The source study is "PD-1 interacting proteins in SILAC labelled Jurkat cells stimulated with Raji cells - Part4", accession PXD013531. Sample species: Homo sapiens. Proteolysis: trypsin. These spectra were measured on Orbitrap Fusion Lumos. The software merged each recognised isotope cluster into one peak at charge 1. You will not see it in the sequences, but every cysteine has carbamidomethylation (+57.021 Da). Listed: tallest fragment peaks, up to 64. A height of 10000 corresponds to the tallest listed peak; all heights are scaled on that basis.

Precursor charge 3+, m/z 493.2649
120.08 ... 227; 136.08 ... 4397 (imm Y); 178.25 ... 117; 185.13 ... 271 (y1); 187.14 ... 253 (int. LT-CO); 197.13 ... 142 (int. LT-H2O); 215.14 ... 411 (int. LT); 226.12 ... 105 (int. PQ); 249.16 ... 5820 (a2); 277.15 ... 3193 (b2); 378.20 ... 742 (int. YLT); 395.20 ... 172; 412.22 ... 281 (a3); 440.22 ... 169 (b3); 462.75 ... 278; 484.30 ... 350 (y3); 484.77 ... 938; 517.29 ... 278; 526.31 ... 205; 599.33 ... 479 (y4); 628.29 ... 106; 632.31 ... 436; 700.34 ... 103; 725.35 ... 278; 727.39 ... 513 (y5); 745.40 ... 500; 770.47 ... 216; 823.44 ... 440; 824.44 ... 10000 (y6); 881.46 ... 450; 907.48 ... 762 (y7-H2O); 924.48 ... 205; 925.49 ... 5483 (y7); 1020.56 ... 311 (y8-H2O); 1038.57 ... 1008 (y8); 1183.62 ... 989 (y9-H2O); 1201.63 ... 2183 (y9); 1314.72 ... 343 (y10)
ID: YLYLTPQDYK[+8.0142]R[+10.0083]
Posterior probability: 0.99
Elemental formula: C57[13C]12H102N10[15N]6O19 | Calculated mass: 1476.7732 Da | Mass error: -0.2 ppm | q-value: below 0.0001 | Precursor neutral mass: 1476.773 Da | Residues the ladder does not order: Y9-K10